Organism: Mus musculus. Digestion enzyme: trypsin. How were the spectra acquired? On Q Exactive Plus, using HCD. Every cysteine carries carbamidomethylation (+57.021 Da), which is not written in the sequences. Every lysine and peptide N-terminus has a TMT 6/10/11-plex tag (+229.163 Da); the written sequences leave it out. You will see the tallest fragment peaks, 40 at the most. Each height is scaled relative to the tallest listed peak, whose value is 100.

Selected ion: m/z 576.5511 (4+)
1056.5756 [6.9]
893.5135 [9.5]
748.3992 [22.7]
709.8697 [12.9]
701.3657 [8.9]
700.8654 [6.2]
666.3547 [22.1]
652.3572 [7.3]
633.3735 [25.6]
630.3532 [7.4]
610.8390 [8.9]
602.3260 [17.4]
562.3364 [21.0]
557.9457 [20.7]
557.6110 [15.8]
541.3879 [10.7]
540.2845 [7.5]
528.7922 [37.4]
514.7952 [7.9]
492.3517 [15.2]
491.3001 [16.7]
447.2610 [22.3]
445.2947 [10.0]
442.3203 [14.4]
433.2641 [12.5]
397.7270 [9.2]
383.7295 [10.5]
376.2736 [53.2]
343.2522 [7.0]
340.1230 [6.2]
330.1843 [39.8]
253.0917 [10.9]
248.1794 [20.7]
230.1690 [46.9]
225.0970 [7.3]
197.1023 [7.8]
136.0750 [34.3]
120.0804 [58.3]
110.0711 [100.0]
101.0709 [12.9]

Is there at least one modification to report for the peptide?
Negative.

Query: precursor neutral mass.
2302.175 Da, calculated as (m/z − 1.00728) × 4.

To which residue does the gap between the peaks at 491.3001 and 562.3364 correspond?
The spacing comes out at 71.0363. That corresponds to alanine (A), residue mass 71.0371.

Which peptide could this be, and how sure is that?
RGFGFVYFQSHDAADK (firm)

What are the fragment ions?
[(376.2736, "y1 +K"), (491.3001, "y2 +D"), (562.3364, "y3 +A"), (633.3735, "y4 +A"), (748.3992, "y5 +D"), (397.7270, "b5²⁺"), (893.5135, "b6 +V"), (447.2610, "b6²⁺"), (1056.5756, "b7 +Y"), (528.7922, "b7²⁺"), (602.3260, "b8²⁺ +F"), (666.3547, "b9²⁺ +Q"), (709.8697, "b10²⁺ +S"), (557.6110, "b12³⁺ +HD"), (630.3532, "b4-NH3"), (700.8654, "b10-H2O²⁺"), (197.1023, "int. SH-CO"), (225.0970, "int. SH"), (253.0917, "int. HD"), (340.1230, "int. SHD"), (101.0709, "Imm-Q"), (110.0711, "Imm-H"), (120.0804, "Imm-F"), (136.0750, "Imm-Y"), (230.1690, "intact tag"), (557.9457, "b12³⁺ M+1"), (701.3657, "b10-H2O²⁺ M+1")]

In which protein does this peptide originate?
Heterogeneous nuclear ribonucleoprotein A0 (Hnrnpa0, Q9CX86), residues 139 to 154.

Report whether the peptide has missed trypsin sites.
1; cleavage was missed after R1.

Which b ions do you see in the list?
b5, b6, b7, b8, b9, b10 and b12.